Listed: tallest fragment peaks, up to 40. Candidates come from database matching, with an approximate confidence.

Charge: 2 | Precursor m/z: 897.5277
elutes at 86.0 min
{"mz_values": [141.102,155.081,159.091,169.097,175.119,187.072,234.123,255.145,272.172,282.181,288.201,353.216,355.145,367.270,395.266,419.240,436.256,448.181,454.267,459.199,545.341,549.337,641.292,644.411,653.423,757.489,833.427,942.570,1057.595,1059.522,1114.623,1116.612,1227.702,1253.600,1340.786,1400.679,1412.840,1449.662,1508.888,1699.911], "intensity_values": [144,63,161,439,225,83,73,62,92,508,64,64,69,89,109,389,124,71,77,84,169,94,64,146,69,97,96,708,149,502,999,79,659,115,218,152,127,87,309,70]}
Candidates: {"ATLPALLGDGQLVSGILR": "high"}
Mods: none; Error: -0.1 ppm; Bonds covered: 11 of 17; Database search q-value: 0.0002; Protein match: Virulence protein SSD1 (MMYC01_205746, A0A175W0S7); Location: 433-450; Species: Madurella mycetomatis
Explained peaks: 141.102 [int(PA-CO)] | 155.081 [b2-H2O] | 169.097 [int(PA)] | 175.119 [y1] | 282.181 [int(LPA)] | 288.201 [y2] | 395.266 [int(LPAL)] | 436.256 [b5-H2O] | 454.267 [b5] | 545.341 [y5] | 549.337 [b6-H2O] | 644.411 [y6] | 757.489 [y7] | 942.570 [y9] | 1057.595 [y10] | 1114.623 [y11] | 1227.702 [y12] | 1340.786 [y13] | 1508.888 [y15]

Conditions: Biological source: Madurella mycetomatis. Recorded for this sample: strain: MM55; material: mycelia; treatment: iron limitation; time: 7 days; medium: iron-deplete yeast nitrogen base with glucose and glutamine, pH 6.5; extract: SDS lysate, FASP tryptic digest. Proteins were subjected to digestion with trypsin. Note that the data were acquired on Q Exactive with HCD fragmentation.